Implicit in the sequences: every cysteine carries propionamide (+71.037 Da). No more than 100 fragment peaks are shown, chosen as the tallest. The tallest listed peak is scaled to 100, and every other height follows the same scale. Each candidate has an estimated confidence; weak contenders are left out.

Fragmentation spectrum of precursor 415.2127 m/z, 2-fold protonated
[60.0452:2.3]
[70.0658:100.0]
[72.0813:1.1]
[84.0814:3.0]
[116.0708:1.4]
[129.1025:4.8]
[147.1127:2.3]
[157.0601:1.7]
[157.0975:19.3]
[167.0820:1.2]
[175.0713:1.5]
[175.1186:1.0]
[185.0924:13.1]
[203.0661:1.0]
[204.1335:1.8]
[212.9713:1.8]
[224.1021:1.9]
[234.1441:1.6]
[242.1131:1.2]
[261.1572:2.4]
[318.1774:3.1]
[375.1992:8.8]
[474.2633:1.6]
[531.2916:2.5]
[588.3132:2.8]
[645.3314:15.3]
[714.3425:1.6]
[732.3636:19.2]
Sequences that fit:
* PSGGGVGGGGK - confident, 99%
PTMs: none | Chemical formula: C33H56N12O13 | Intensity explained: 95% | Bonds covered: 10 of 10 | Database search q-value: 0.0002 | Residues the ladder does not order: none
Peak assignments: 70.0658 (imm P), 157.0975 (a2), 732.3636 (y10), 645.3314 (y9), 185.0924 (b2), 375.1992 (y5), 129.1025 (y1-H2O), 318.1774 (y4), 84.0814 (imm K-NH3), 588.3132 (y8), 531.2916 (y7), 261.1572 (y3), 147.1127 (y1), 60.0452 (imm S), 224.1021 (b3-H2O), 204.1335 (y2), 474.2633 (y6), 242.1131 (b3), 167.0820 (b2-H2O), 72.0813 (imm V)

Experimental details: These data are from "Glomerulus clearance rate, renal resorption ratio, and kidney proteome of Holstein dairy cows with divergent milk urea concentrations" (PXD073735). The sample material stems from Bos taurus. Experimental condition: strain: German Holstein; material: kidney cortex and medulla; medium: total mixed ration, 15% crude protein. Digest: trypsin. Source instrument: Q Exactive HF.